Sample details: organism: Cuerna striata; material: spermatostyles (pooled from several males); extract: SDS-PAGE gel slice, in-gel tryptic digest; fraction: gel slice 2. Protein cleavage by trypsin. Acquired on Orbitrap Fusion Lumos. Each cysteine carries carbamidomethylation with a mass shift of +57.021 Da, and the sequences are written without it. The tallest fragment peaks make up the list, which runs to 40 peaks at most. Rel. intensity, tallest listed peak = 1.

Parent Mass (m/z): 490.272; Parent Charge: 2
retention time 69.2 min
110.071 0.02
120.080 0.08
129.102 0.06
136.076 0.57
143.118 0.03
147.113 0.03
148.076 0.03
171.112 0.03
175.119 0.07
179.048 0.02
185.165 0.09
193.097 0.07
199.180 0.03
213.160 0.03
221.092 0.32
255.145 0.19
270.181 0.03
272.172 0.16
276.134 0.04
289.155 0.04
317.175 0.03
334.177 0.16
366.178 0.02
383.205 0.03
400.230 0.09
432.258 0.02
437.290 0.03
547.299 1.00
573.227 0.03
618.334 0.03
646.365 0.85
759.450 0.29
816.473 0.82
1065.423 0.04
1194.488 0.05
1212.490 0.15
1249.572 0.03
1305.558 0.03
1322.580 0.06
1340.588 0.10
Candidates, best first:
  YGLVFQPR (very high, 99%)
Modifications: none; Molecular formula: C47H70N12O11; Share of listed intensity explained: 85%; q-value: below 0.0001
Annotated peaks:
547.30  y4
646.37  y5
816.47  y7
136.08  immonium Y
221.09  b2
759.45  y6
255.15  y2-NH3
272.17  y2
334.18  b3
400.23  y3
185.17  int LV-CO
120.08  immonium F
193.10  a2
175.12  y1
276.13  int FQ
143.12  int GL-CO
383.21  y3-NH3
270.18  int GLV
213.16  int LV
171.11  int GL